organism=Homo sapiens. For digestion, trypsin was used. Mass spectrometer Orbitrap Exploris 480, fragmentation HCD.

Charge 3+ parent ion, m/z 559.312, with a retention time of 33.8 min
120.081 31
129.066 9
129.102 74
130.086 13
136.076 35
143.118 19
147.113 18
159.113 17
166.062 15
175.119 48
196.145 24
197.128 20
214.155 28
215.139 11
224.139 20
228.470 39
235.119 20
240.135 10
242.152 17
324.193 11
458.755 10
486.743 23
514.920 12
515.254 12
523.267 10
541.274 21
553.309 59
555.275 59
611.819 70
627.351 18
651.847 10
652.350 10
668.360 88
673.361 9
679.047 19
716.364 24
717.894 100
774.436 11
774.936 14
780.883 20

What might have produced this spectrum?
QLVLLHREEGAGPTR
Probability correct: 0.99

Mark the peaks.
129.066: internal GA | 175.119: y1 | 214.155: a2 | 224.139: b2-H2O | 242.152: b2 | 324.193: b3-NH3 | 486.743: y9++ | 541.274: y6-NH3 | 553.309: parent-H2O+++ | 555.275: y10++ | 611.819: y11++ | 668.360: y12++ | 717.894: y13++ | 774.436: y14++ | 774.936: y14++ iso1

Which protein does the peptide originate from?
Patatin-like phospholipase domain-containing protein 6 (PNPLA6, Q8IY17), residues 903 to 917.